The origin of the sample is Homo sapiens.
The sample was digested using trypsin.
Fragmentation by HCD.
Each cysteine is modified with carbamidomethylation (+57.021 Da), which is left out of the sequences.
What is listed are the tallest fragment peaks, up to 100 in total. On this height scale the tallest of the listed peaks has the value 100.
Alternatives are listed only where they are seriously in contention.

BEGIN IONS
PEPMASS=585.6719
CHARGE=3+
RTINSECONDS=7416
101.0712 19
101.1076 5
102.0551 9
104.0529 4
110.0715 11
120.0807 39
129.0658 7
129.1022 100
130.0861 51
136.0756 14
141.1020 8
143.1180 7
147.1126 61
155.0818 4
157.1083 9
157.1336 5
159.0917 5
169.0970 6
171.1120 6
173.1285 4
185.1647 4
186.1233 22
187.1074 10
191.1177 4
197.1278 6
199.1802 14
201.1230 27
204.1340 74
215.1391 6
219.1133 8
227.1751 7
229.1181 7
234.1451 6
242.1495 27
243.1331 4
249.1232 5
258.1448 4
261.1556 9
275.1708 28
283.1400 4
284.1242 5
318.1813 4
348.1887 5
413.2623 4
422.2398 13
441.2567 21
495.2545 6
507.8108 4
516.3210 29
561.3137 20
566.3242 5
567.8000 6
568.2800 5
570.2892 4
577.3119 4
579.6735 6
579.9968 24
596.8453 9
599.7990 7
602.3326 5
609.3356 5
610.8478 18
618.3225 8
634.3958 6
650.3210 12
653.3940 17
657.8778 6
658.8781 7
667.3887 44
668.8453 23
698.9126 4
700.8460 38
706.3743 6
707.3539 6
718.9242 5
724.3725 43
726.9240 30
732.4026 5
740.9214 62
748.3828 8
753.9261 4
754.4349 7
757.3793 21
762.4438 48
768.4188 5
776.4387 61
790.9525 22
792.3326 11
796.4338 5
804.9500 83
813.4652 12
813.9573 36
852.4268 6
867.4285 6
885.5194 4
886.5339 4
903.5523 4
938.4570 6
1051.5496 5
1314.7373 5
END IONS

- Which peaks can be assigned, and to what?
  y1 (147.1126), y2 (204.1340), y3 (275.1708), y4 (422.2398), y6 (634.3958), y9++ (516.3210), y12 (1314.7373), y12++ (657.8778), b4 (441.2567), b7 (724.3725), b8 (852.4268), b10++ (561.3137), b11++ (610.8478), b12++ (667.3887), b13++ (740.9214), b14++ (776.4387), b15++ (804.9500), y1-H2O (129.1022), y1-NH3 (130.0861), y2-H2O (186.1233), y2-NH3 (187.1074), y3-NH3 (258.1448), y9-NH3++ (507.8108), y14-H2O++ (726.9240), y15-H2O++ (790.9525), b7-NH3 (707.3539), b11-NH3++ (602.3326), b12-NH3++ (658.8781), b13-NH3++ (732.4026), b15-NH3++ (796.4338), a4 (413.2623), parent-H2O+++ (579.6735), parent-NH3+++ (579.9968), int. AG (129.0658), int. PA-CO (141.1020), int. PA (169.0970), int. FA-CO (191.1177), int. VP (197.1278), int. FA (219.1133), int. QL (242.1495), int. PAD (284.1242), imm. Q (101.0712), imm. K (101.1076), imm. F (120.0807)

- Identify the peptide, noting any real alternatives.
  RQGVPADQLRVIFAGK, confident, 99%

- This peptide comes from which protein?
  E3 ubiquitin-protein ligase parkin (PRKN, O60260), residues 33 to 48.

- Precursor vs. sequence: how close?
  That is an error of -0.7 ppm, since the calculated m/z is 585.6723.